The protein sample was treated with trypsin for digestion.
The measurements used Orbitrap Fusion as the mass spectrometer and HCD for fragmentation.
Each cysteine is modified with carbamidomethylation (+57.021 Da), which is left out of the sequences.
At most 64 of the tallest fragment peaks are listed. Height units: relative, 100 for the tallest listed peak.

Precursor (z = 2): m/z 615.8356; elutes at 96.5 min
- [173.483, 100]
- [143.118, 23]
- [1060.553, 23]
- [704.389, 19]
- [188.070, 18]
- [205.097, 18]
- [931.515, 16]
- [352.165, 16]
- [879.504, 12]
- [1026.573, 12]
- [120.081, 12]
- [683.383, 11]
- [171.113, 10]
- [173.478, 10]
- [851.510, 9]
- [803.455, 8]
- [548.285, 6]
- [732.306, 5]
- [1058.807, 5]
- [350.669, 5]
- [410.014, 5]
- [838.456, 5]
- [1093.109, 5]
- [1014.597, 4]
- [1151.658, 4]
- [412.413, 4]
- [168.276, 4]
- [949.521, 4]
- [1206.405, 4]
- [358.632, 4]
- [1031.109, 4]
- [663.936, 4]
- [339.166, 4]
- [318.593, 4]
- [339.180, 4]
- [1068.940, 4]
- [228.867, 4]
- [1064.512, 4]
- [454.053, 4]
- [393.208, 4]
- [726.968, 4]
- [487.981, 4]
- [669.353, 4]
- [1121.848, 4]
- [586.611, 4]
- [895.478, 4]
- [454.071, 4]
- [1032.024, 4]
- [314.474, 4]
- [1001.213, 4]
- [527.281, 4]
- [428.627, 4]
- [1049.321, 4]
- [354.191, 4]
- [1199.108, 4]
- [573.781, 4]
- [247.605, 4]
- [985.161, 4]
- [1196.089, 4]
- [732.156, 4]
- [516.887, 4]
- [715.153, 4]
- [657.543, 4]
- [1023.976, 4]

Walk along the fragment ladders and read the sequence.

A neutral mass of 1229.657 Da follows from the precursor at m/z 615.8356 with charge 2+.

The y series is read from the C-terminus and starts from water plus a proton (19.018):
y1 205.097: +186.079 = W
y2 352.165: +147.068 = F
y4 548.285: +196.120 = perhaps P + V (order unknown)
y5 704.389: +156.104 = R
y6 803.455: +99.066 = V
y7 931.515: +128.060 = Q
y8 1060.553: +129.038 = E
Last y ion to MH+: 170.11 = perhaps A + V, or G + L/I (order unknown)

b ions: N-terminus first, starting mass one proton (1.007):
b2 171.113: +170.106 = perhaps A + V, or G + L/I (order unknown)
b 527.281: +356.168 = an unassigned stretch
b 683.383: +156.102 = R
b 879.504: +196.121 = perhaps P + V (order unknown)
b 1026.573: +147.069 = F
Step from the last b ion to MH+ less water: 186.08 = W

Partial sequence: [170.106]EQVR[196.121]FW.

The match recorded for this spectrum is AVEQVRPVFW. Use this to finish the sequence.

The gap of 170.106 is AV, calculated 170.106.
The gap of 196.121 is PV, calculated 196.121.
Peptide mass: 1229.656 Da (calculated).

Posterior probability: 0.99
Annotation: 143.118 a2, 1060.553 y8, 704.389 y5, 205.097 y1, 931.515 y7, 352.165 y2, 879.504 b8, 1026.573 b9, 120.081 F immonium, 683.383 b6, 171.113 b2, 851.510 a8, 803.455 y6, 548.285 y4, 527.281 b5